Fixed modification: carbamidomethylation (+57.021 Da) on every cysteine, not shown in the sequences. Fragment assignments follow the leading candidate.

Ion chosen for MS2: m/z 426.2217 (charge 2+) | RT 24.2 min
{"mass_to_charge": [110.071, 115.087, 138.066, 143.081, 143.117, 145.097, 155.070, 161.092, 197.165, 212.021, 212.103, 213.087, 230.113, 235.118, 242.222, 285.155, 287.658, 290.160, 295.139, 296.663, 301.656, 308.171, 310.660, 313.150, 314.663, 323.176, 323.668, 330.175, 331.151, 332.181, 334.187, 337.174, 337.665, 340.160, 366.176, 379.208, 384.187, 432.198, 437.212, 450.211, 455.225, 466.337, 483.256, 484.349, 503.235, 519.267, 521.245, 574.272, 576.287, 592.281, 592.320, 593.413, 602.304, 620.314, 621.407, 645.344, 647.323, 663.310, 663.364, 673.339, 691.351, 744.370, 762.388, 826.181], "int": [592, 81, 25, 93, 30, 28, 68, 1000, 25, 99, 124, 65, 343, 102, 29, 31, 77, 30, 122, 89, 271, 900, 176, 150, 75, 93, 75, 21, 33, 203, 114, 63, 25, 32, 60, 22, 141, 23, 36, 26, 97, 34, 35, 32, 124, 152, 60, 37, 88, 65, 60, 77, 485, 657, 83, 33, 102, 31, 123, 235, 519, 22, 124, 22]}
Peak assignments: 161.092 y2, 308.171 b3, 620.314 b6, 110.071 immonium H, 691.351 b7, 602.304 b6-H2O, 301.656 b6-H2O++, 673.339 b7-H2O, 310.660 b6++, 519.267 b5, 313.150 int(PNT), 384.187 int(PNTA), 762.388 b8, 212.103 int(PN), 295.139 int(PNT-H2O), 235.118 int(HP), 455.225 int(PNTAA), 143.081 y2-H2O, 337.174 b7-H2O++, 592.320 a6, 143.117 a2, 290.160 b3-H2O, 450.211 int(HPNT), 337.665 b7-NH3++, 744.370 b8-H2O
Top candidate: VAHPNTAAA
Reliability: 98%
PTMs: none | Chemical formula: C36H58N12O12 | Precursor error: -1.0 ppm | Share of listed intensity explained: 70% | Bonds covered: 5 of 8 | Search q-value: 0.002 | Source protein: Alpha-2-HS-glycoprotein (AHSG, A0A5F5Q0V8) | Species: Equus caballus | Precursor neutral mass: 850.429 Da | Cleavage: one end was not made by the enzyme | Residues the ladder does not order: V1-H3, P4-N5

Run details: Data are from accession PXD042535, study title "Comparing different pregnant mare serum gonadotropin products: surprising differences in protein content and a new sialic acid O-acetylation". Organism of origin: Equus caballus. The sample: material: pregnant mare serum gonadotropin product; product: company D. Proteolytic enzyme: trypsin. Data acquired on Q Exactive.